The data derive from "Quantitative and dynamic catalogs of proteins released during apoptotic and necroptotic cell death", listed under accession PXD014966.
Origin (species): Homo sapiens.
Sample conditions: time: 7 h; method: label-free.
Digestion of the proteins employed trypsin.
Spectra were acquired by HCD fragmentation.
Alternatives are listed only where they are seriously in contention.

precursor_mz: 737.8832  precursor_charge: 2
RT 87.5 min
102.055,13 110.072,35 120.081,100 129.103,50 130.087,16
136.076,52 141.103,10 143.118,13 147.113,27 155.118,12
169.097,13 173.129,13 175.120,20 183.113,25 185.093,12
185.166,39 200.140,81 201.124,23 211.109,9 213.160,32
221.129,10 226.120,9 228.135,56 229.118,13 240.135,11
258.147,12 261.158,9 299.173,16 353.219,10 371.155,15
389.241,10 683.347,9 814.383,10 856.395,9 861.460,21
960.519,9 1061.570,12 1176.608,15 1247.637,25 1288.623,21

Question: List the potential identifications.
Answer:
1. NLAN[+0.9840]TVTEEILEK: confident, 99%

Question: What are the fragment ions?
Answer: 102.055 -> E immonium; 129.103 -> y1-18; 130.087 -> y1-17; 147.113 -> y1; 200.140 -> a2; 211.109 -> b2-17; 228.135 -> b2; 258.147 -> y2-18; 299.173 -> b3; 389.241 -> y3; 861.460 -> y7; 1061.570 -> y9; 1176.608 -> y10; 1247.637 -> y11

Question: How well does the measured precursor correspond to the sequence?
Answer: Theoretical m/z = 737.8854, thus error = -3.0 ppm.

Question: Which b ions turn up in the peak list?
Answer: b2 and b3.

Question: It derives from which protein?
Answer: Heterogeneous nuclear ribonucleoprotein Q (SYNCRIP, O60506), residues 344 to 356.

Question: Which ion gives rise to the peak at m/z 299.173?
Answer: Ion b3 is the peak at m/z 299.173: the first 3 residues (NLA), charge 1+.